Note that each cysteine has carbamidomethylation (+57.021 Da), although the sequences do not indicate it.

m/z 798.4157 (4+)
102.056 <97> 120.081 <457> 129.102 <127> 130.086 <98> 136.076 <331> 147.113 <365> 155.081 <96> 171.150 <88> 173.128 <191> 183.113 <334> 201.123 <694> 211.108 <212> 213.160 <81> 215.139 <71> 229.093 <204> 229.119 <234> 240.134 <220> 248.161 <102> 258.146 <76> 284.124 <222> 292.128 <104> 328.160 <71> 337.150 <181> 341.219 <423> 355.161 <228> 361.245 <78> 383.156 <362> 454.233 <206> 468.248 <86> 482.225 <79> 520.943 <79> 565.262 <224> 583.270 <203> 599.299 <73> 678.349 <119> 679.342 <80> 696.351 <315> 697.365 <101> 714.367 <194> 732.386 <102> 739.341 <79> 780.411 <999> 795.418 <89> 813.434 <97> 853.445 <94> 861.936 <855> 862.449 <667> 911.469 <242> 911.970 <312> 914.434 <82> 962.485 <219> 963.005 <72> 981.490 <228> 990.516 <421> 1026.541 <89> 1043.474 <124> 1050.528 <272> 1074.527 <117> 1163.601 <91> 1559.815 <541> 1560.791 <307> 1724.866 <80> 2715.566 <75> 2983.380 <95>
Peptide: EVGDVTIVVNNAGTVYPADLLSTKDEEITK, 90%
Calculated monoisotopic mass: 3189.6293 Da
Protein match: 17-beta-hydroxysteroid dehydrogenase 13 (HSD17B13, Q7Z5P4)
Residues: 110-139
Observed mass: 3189.634 Da
Residues whose order the peaks leave open: E1-V2, G3-I7, V9-N10, N11-A12, G13-T14, P17-L20, S22-T23, K24-E27
Ions assigned:
102.056  a_1
129.102  y_1-H2O
130.086  y_1-NH3
136.076  immonium Y
147.113  y_1
201.123  a_2
211.108  b_2-H2O
213.160  internal IV
215.139  internal TI
229.093  internal NN
229.119  b_2
248.161  y_2
258.146  a_3
284.124  internal PAD
328.160  internal VNN
361.245  y_3
383.156  b_4-H2O
482.225  b_5-H2O
583.270  b_6-H2O
696.351  b_7-H2O
714.367  b_7
780.411  y_14++
795.418  b_8-H2O
813.434  b_8
861.936  y_15++
862.449  y_7
911.469  y_16++
911.970  y_16++ M+1
981.490  y_18-H2O++
990.516  y_18++
1026.541  b_10
1050.528  y_9
1074.527  y_20-NH3++
1163.601  y_10
1559.815  y_14

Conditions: The sample comes from Homo sapiens. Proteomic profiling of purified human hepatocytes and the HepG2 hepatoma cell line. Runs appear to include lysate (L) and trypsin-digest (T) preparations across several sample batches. Sample details: method: Q Exactive, LC-MS/MS. The digesting enzyme was trypsin. How were the ions fragmented? By HCD.